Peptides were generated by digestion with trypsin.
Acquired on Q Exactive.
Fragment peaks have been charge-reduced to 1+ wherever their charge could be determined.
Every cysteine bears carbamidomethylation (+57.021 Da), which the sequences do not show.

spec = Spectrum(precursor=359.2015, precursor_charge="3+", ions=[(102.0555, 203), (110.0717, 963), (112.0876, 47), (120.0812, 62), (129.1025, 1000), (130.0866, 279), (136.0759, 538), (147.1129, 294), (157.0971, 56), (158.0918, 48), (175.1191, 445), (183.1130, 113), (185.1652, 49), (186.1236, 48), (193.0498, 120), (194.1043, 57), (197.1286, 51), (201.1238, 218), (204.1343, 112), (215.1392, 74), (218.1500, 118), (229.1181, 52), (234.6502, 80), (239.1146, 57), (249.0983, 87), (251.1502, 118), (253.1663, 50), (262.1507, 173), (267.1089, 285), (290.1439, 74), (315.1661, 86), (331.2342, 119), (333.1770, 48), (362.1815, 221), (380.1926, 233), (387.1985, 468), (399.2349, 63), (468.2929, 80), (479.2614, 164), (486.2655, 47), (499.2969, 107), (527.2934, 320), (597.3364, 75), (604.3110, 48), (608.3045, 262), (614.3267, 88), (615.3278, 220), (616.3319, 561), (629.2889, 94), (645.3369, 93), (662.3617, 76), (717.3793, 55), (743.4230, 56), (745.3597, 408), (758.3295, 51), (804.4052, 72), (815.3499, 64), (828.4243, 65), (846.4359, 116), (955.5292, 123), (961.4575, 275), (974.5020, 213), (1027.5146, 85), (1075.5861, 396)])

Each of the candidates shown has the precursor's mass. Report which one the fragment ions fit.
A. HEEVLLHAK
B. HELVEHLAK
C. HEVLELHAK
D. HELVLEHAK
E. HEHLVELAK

B (HELVEHLAK).

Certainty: 99%
Annotation:
| m/z | ion |
|---|---|
| 129.1025 | y1-H2O+ |
| 110.0717 | imm(H) |
| 745.3597 | b6+ |
| 1075.5861 | prec+ |
| 147.1129 | y1+ |
| 267.1089 | b2+ |
| 130.0866 | y1-NH3+ |
| 608.3045 | b5+ |
| 380.1926 | b3+ |
| 362.1815 | b3-H2O+ |
| 201.1238 | y2-NH3+ |
| 102.0555 | imm(E) |
| 479.2614 | b4+ |
| 331.2342 | y3+ |
| 218.1500 | y2+ |
| 249.0983 | b2-H2O+ |
| 468.2929 | y4+ |
| 234.6502 | y4++ |
| 597.3364 | y5+ |
| 239.1146 | a2+ |